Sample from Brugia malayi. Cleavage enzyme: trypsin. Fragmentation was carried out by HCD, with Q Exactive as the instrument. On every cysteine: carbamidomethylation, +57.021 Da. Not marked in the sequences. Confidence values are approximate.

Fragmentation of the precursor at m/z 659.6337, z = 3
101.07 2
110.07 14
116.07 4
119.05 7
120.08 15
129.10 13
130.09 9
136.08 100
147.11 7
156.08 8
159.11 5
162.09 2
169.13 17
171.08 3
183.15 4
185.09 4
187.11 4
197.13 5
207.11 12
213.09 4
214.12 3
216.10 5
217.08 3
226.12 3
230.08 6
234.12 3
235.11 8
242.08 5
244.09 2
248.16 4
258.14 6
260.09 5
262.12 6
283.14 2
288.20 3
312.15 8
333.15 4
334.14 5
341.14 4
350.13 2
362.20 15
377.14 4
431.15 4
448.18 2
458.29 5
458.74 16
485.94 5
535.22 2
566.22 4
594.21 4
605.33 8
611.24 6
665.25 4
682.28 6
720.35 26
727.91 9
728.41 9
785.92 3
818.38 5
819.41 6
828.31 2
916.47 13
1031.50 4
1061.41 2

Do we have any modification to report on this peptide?
No, nothing to report.

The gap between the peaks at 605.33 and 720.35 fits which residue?
Delta = 115.02; match: aspartate (D) (residue mass 115.03).

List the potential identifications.
YADNFAYTDPVDGSVSQK, very strong

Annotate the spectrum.
| m/z | ion |
|---|---|
| 101.07 | imm Q |
| 120.08 | imm F |
| 129.10 | y(1)-H2O |
| 130.09 | y(1)-NH3 |
| 136.08 | imm Y |
| 147.11 | y(1) |
| 159.11 | int. SV-CO |
| 169.13 | int. PV-CO |
| 185.09 | int. DP-CO |
| 187.11 | int. SV |
| 197.13 | int. PV |
| 207.11 | a(2) |
| 213.09 | int. DP |
| 216.10 | int. SQ |
| 217.08 | int. TD |
| 230.08 | int. DN |
| 234.12 | int. NF-CO |
| 235.11 | b(2) |
| 242.08 | int. DGS-H2O |
| 258.14 | y(2)-NH3 |
| 260.09 | int. DGS |
| 262.12 | int. NF |
| 312.15 | int. DPV |
| 333.15 | int. NFA |
| 350.13 | b(3) |
| 362.20 | y(3) |
| 377.14 | int. DNF |
| 448.18 | int. ADNF |
| 458.74 | y(9)++ |
| 594.21 | b(5)-NH3 |
| 605.33 | y(6) |
| 611.24 | b(5) |
| 665.25 | b(6)-NH3 |
| 682.28 | b(6) |
| 720.35 | y(7) |
| 819.41 | y(8) |
| 828.31 | b(7)-NH3 |
| 916.47 | y(9) |
| 1031.50 | y(10) |
| 1061.41 | b(9) |

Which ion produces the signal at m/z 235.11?
Ion b(2) is the peak at m/z 235.11: the first 2 residues (YA), charge 1+.

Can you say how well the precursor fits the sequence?
m/z (calc) = 659.6339; error = -0.3 ppm.

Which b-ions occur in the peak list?
b2, b3, b5, b6 and b9.

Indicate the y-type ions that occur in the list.
y1, y3, y6, y7, y8, y9 and y10.